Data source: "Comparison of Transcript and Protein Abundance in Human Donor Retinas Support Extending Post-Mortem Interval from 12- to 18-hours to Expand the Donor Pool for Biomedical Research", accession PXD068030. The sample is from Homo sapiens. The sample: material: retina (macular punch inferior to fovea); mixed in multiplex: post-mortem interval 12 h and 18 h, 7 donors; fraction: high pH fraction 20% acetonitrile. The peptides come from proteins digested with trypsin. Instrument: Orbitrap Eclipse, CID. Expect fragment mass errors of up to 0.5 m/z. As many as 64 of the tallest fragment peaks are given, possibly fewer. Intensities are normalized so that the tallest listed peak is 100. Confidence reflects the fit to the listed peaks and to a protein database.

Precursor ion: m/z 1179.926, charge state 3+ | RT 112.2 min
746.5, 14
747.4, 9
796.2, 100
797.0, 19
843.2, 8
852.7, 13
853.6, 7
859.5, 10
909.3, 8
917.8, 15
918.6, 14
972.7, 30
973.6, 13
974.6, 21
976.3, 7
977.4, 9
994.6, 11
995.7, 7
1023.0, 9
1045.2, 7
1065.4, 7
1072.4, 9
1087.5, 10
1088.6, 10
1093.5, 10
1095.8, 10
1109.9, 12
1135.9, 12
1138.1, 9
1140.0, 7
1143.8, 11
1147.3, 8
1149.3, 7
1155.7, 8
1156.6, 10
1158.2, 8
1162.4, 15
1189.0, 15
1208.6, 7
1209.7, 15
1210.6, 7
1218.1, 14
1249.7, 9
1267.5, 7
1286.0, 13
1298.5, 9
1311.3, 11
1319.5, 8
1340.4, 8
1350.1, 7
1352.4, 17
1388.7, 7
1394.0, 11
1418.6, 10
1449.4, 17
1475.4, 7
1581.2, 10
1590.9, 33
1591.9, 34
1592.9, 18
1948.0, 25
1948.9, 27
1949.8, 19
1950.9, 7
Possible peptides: {"(+304.21)-QVDVLIDTC(+57.02)QGDDALPN(+0.98)GLDVTFEVTELR": "70%"}
Observed mass: 3536.756 Da
Peak labels:
- y8, 994.6
- y10, 1208.6
- y14, 1590.9
- y14 2+, 796.2
- y15 2+, 852.7
- y20 2+, 1095.8
- y24 2+, 1340.4
- b5, 859.5
- b6, 972.7
- b15, 1948.0
- b15 2+, 974.6
- y6 or b4, 746.5
- b6 isotope, 973.6
- y8 isotope, 995.7
- y14 isotope, 1591.9
- b15 isotope, 1948.9